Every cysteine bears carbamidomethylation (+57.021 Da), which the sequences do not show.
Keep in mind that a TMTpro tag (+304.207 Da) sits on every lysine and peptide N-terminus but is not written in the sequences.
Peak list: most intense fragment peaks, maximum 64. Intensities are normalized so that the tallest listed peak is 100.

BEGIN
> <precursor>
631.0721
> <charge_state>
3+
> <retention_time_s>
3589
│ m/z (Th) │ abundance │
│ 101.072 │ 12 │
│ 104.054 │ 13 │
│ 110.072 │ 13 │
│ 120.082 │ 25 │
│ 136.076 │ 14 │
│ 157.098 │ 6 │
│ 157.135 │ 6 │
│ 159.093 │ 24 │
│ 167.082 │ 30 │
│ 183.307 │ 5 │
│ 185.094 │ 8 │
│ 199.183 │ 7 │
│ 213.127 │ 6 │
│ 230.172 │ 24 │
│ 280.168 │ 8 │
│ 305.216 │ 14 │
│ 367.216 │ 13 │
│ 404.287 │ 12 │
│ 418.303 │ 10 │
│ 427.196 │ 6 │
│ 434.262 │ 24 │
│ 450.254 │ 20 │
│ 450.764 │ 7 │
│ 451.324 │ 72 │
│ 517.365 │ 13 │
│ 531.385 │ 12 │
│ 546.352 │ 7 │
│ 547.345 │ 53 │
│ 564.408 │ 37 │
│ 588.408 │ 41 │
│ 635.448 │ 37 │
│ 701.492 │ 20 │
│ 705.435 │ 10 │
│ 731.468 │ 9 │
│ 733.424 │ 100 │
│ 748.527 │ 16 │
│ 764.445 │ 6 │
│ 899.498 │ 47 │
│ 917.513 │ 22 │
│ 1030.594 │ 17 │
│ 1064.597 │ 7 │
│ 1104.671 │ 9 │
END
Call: EIWPSLLLALK
Match probability: 99%
Modified residues: only the fixed ones | Elemental formula: C79[13C]14H153N15[15N]4O21 | Calculated monoisotopic mass: 1890.1840 Da | Error: +5.6 ppm | Matched intensity: 61% | Bond coverage: 9 of 10 | From protein: Target of EGR1 protein 1 (Toe1, Q9D2E2) | Location: 46-56 | Protein's organism: Mus musculus | Observed mass: 1890.194 Da
Fragment annotation:
y1: 451.324
y2: 564.408
y3: 635.448
y4: 748.527
b1: 434.262
b2: 547.345
b3: 733.424
b5: 917.513
b6: 1030.594
b5-18: 899.498
a3: 705.435
PS-28 internal: 157.098
PS-18 internal: 167.082
PS internal: 185.094
imm. W: 159.093
intact tag: 305.216

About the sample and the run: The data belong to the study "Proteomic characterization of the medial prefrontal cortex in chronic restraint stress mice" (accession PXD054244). The sample material stems from Mus musculus. Recorded for this sample: material: medial prefrontal cortex. Digestion: trypsin. Recorded on Orbitrap Fusion Lumos.